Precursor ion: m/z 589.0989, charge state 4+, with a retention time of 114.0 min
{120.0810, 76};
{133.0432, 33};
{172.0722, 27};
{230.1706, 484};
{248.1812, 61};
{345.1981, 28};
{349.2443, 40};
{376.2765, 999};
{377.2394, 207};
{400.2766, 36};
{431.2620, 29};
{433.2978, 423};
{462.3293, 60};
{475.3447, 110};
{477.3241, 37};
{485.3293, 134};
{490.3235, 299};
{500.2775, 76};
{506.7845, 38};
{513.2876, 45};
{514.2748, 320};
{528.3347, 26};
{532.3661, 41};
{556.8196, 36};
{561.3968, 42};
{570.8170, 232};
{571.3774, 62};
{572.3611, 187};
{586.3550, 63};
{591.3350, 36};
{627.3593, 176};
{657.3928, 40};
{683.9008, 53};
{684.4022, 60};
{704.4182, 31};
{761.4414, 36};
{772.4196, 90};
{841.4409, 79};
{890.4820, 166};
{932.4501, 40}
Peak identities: 376.2765 -> y1, 433.2978 -> y2, 532.3661 -> y3, 345.1981 -> b1, 591.3350 -> b3, 704.4182 -> b4, 761.4414 -> b5, 890.4820 -> b6, 514.2748 -> b7^2, 570.8170 -> b8^2, 627.3593 -> b9^2, 683.9008 -> b10^2, 571.3774 -> y4-H2O, 572.3611 -> y4-NH3, 172.0722 -> int GN, 120.0810 -> Imm-F, 230.1706 -> whole tag, 684.4022 -> b10^2+i
Interpretation: [TMT6plex]-DFVLGEHLLLVGNQGVGK[TMT6plex] (high)
Modified residues: a TMT 6/10/11-plex tag on the N-terminus and a TMT 6/10/11-plex tag on K18; Chemical formula: C102[13C]8H179N25[15N]2O29; Calculated monoisotopic mass: 2352.3571 Da; Precursor error: +4.0 ppm; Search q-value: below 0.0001; Organism: Mus musculus; Observed mass: 2352.366 Da; Order not fixed by the main ion series: F2-V3, V11-G15

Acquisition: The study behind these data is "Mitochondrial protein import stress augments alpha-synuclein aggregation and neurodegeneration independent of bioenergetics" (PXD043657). Biological source: Mus musculus. Digestion: trypsin. Instrument of acquisition: Orbitrap Fusion Lumos.